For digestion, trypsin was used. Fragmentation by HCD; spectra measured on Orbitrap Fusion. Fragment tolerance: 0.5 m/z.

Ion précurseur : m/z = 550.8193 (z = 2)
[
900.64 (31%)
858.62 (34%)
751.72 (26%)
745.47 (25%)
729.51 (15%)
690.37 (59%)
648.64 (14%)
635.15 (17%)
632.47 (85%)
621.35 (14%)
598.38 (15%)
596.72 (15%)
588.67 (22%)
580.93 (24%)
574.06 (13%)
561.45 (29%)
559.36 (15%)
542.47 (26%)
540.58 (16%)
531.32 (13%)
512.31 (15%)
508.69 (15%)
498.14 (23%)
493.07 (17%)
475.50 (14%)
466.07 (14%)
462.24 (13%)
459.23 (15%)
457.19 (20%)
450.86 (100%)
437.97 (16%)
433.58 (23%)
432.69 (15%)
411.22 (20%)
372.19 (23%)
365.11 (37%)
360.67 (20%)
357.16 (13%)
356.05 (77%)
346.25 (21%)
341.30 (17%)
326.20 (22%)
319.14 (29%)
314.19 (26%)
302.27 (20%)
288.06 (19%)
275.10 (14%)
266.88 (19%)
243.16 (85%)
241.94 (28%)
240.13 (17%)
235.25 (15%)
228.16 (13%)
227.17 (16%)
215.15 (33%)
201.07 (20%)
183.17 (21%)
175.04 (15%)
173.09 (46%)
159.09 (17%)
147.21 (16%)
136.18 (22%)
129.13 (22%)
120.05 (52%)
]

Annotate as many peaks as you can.
ion	m/z
b2	243.16
y6	632.47
b3	356.05
y8	858.62
a2	215.15
y5	561.45
y3	319.14
y7	745.47
b5	540.58
y1	175.04
b3 M+1	357.16

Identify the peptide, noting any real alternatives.
LELLAELSGR
Probability correct: 0.99
Could also be: none

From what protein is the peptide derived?
histidine kinase (KEC54_10320, A0AAX3WKC2), residues 47 to 56; it is shared, with other genes numbering 1.